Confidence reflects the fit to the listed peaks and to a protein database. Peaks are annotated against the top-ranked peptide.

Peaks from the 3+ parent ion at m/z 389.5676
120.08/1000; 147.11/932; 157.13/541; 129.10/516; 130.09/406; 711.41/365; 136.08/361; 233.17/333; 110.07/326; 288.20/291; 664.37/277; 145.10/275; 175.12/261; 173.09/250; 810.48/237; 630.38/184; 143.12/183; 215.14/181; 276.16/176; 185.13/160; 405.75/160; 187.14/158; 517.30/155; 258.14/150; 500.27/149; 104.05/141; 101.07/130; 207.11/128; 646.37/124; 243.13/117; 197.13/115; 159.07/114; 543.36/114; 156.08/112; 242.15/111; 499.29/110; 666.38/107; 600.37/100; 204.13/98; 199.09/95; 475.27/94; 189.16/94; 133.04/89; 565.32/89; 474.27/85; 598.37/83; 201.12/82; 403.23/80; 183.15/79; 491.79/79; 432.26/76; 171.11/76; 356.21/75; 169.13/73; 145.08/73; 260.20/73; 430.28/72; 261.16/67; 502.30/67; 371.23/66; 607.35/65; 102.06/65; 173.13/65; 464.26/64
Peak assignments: 147.11: y1 +K, 711.41: y6, 356.21: y6^2+, 810.48: y7 +V, 405.75: y7^2+, 491.79: y9^2+ +TA, 185.13: b2 +AL, 129.10: y1-H2O, 130.09: y1-NH3, 432.26: y8-H2O^2+, 157.13: a2, 464.26: internal VGLH[Carbamidomethyl], 110.07: H immonium
Ranked matches:
  ALTAVGLH[Carbamidomethyl]VTK (confidence 35%)
  anything else (confidence 65%)
Precursor neutral mass: 1165.681 Da

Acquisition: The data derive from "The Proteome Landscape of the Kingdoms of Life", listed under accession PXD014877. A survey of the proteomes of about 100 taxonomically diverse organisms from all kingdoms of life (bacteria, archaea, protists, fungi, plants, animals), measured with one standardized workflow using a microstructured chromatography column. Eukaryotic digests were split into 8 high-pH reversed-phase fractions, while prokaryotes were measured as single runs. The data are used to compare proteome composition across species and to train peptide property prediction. The sample: organism: Gallus gallus; fraction: high-pH fraction 7. Proteins were proteolysed with trypsin. Precursors were fragmented using HCD; instrument: Q Exactive.